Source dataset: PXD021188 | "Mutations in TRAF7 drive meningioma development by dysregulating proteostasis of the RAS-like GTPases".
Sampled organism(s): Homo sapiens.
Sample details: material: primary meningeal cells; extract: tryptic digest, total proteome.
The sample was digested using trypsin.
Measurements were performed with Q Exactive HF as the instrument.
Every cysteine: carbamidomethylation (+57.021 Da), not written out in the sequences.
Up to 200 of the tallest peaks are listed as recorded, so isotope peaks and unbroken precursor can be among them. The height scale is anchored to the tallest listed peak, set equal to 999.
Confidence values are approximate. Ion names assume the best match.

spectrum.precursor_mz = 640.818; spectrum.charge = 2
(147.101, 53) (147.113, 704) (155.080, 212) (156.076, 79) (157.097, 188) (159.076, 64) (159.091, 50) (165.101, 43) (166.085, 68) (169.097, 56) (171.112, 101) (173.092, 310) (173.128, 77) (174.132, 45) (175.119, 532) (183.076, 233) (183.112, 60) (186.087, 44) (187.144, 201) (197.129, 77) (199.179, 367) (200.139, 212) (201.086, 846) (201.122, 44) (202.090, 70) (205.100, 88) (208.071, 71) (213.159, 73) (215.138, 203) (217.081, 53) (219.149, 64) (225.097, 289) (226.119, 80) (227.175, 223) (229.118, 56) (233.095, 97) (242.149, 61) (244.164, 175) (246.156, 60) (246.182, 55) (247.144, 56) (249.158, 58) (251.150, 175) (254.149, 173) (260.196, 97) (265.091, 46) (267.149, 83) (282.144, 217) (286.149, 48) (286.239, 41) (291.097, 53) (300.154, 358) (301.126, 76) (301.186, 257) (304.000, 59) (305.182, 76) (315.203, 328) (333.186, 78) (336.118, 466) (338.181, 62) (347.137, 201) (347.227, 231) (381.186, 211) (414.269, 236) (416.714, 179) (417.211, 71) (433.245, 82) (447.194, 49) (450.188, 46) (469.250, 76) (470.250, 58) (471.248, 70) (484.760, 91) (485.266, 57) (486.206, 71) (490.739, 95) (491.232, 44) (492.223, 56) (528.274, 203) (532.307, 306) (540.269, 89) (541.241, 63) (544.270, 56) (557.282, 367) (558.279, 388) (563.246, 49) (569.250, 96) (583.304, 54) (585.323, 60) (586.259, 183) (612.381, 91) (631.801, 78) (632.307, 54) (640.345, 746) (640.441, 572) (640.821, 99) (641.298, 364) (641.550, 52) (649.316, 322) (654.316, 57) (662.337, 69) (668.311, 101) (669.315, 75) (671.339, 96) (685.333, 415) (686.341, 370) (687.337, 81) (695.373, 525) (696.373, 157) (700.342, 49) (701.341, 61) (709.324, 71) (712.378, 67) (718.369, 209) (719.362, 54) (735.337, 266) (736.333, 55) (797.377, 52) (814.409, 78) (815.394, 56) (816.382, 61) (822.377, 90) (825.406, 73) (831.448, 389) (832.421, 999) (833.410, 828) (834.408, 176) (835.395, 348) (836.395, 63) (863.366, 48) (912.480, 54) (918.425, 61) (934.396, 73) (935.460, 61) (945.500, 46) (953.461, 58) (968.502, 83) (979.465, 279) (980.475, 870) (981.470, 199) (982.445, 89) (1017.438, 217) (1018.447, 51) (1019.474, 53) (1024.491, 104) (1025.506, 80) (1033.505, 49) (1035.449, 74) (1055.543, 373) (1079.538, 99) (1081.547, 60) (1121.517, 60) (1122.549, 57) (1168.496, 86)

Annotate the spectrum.
147.113 y1; 246.182 y2; 347.227 y3; 532.307 y5; 695.373 y6; 832.421 y7; 416.714 y7^2+; 945.500 y8; 583.304 y10^2+; 336.118 b3; 586.259 b5; 934.396 b8; 1035.449 b9; 814.409 y7-H2O; 815.394 y7-NH3; 1017.438 b9-H2O; 631.801 parent-H2O^2+; 486.206 int HYGQ; 632.307 parent-H2O^2+ isotope; 696.373 y6 isotope; 1018.447 b9-H2O isotope

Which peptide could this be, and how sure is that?
  DGYIHYGQTVK	confident, 99%

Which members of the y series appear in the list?
y1, y2, y3, y5, y6, y7, y8 and y10.

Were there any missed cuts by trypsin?
It has none.

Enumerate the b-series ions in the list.
b3, b5, b8 and b9.